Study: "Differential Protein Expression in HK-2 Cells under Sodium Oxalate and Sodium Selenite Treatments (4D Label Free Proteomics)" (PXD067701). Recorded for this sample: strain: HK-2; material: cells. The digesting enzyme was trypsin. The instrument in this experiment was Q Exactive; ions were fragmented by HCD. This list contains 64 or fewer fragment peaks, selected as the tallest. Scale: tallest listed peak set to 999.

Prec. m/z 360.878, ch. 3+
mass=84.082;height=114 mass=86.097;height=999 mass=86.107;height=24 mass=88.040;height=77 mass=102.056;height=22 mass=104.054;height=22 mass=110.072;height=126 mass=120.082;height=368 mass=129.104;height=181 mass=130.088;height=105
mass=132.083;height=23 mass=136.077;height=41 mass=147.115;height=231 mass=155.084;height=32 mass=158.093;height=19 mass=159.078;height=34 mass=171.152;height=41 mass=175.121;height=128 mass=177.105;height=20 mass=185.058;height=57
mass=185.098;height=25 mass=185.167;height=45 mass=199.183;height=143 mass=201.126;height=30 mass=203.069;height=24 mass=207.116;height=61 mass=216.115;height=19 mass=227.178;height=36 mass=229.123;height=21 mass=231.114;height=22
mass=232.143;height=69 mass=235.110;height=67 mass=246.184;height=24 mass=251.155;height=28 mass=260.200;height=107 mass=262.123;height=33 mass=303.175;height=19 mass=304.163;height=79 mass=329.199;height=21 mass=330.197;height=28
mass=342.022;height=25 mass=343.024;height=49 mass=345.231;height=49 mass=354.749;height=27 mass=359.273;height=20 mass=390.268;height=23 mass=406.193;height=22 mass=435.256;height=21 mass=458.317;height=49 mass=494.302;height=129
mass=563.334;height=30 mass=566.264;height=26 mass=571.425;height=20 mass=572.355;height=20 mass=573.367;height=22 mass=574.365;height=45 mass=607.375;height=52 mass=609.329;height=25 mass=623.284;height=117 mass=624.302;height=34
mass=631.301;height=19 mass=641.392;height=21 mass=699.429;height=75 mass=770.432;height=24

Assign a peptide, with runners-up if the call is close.
DDAAHLVVLK
Reliability: 99%

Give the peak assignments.
  84.082 Imm-K-17
  86.097 Imm-L/I
  88.040 a1
  110.072 Imm-H
  129.104 y1-18
  130.088 y1-17
  147.115 y1
  203.069 a2
  251.155 int(HL)
  260.200 y2
  354.749 y6^2
  359.273 y3
  390.268 y7^2
  571.425 y5
  623.284 b6

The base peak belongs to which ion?
m/z 86.097 is identified as Imm-L/I, representing the immonium ion of leucine or isoleucine.